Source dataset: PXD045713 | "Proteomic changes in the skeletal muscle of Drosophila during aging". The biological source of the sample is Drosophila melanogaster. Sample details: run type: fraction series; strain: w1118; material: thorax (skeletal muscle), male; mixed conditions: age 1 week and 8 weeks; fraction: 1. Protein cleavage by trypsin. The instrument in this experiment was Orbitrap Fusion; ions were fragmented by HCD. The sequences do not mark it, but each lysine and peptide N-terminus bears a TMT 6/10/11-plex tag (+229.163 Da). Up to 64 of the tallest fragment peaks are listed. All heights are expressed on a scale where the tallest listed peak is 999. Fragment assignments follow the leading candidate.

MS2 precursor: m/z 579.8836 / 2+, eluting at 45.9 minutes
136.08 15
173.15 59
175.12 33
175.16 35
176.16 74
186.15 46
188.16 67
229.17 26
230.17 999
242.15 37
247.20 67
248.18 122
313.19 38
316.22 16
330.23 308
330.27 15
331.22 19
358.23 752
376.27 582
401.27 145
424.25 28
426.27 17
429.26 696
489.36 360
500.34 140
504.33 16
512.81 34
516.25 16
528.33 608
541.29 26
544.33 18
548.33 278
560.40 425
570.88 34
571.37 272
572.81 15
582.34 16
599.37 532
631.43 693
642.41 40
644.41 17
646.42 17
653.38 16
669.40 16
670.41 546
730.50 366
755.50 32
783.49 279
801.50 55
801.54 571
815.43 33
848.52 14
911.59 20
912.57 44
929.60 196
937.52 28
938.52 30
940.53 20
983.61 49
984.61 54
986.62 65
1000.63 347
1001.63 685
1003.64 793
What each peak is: 230.17: whole tag, 242.15: AVA internal, 313.19: AVAA internal, 316.22: y(4)++, 330.23: a(1), 358.23: b(1), 376.27: y(1), 401.27: y(6)++, 429.26: b(2), 489.36: y(2), 500.34: a(3), 528.33: b(3), 560.40: y(3), 570.88: parent-H2O++, 571.37: parent-NH3++, 582.34: b(4)-NH3, 599.37: b(4), 631.43: y(4), 642.41: a(5), 653.38: b(5)-NH3, 670.41: b(5), 730.50: y(5), 755.50: a(6), 783.49: b(6), 801.54: y(6)
Putative peptide: QAVAALK, probability 99%
Modifications: only the fixed ones | Precursor mass error: -1.0 ppm | Cleavages seen: 6 of 6